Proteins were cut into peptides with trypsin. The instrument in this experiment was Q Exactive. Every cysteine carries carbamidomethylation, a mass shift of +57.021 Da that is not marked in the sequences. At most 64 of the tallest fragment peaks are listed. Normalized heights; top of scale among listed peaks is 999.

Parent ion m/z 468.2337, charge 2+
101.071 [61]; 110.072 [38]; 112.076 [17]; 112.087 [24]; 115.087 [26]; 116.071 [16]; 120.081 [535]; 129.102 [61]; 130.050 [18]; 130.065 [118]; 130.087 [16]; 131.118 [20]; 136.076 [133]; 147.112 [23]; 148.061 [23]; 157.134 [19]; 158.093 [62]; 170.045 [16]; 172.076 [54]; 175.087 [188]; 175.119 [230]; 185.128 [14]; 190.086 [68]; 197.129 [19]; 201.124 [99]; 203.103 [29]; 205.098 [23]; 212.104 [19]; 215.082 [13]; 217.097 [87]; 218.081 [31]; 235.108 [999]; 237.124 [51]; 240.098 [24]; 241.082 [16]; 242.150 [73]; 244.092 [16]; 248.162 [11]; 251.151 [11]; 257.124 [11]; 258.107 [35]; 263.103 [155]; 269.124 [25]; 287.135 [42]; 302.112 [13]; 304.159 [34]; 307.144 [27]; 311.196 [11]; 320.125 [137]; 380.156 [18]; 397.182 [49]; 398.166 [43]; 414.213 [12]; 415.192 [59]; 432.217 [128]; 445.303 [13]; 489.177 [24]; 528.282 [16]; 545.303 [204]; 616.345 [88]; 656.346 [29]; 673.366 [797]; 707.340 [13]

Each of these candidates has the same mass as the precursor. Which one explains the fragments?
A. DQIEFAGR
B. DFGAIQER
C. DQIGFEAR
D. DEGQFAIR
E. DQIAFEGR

Answer B: DFGAIQER.

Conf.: confident
Peak identities:
immonium Q: 101.071
immonium R-NH3: 112.087
immonium F: 120.081
internal-AI-CO: 157.134
y1-NH3: 158.093
y1: 175.119
internal-AI: 185.128
internal-FG: 205.098
a2: 235.108
internal-QE-H2O: 240.098
internal-IQ: 242.150
internal-QE: 258.107
b2: 263.103
y2-NH3: 287.135
b3-H2O: 302.112
y2: 304.159
b3: 320.125
y3-H2O: 414.213
y3-NH3: 415.192
y3: 432.217
y4-NH3: 528.282
y4: 545.303
y5: 616.345
y6-NH3: 656.346
y6: 673.366